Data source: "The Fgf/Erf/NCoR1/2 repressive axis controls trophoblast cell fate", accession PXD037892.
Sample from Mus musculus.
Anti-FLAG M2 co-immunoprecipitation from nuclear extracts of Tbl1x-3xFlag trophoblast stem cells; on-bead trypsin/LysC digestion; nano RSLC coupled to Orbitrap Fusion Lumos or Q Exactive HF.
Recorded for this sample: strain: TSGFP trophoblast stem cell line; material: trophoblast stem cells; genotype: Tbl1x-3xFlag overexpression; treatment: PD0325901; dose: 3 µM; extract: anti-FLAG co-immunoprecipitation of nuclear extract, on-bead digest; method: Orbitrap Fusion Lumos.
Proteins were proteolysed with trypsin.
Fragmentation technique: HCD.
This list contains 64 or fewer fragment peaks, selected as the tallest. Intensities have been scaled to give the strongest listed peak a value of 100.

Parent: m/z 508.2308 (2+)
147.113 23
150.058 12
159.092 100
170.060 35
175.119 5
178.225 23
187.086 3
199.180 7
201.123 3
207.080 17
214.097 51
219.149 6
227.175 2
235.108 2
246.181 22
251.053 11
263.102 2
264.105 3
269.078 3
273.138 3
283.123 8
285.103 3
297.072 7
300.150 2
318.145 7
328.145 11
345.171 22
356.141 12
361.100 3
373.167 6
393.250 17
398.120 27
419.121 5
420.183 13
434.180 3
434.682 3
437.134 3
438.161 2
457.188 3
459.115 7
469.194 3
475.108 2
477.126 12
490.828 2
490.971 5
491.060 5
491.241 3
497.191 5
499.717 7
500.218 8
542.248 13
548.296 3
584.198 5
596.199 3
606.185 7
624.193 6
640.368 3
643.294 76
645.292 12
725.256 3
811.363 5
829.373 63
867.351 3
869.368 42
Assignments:
* 147.113 = y_1
* 159.092 = immonium W
* 246.181 = y_2
* 251.053 = TC[Methylthio] internal
* 269.078 = C[Methylthio]F-CO internal
* 297.072 = C[Methylthio]F internal
* 345.171 = a_2
* 373.167 = b_2
* 393.250 = y_3
* 398.120 = TC[Methylthio]F internal
* 419.121 = WTC[Methylthio]-H2O internal
* 437.134 = WTC[Methylthio] internal
* 497.191 = TC[Methylthio]FV internal
* 499.717 = p-NH3^2
* 500.218 = p-NH3^2 isotope
* 542.248 = y_4
* 584.198 = WTC[Methylthio]F internal
* 643.294 = y_5
* 811.363 = y_6-H2O
* 829.373 = y_6
Best hit: WWTC[Methylthio]FVK
Conf.: very strong
Modifications: methylthio (MMTS) blocking on C4
Molecular formula: C50H66N10O9S2
Monoisotopic mass: 1014.4456 Da
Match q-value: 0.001
Source protein: Actin-related protein 2/3 complex subunit 3 (Arpc3, Q9JM76)
Organism: Mus musculus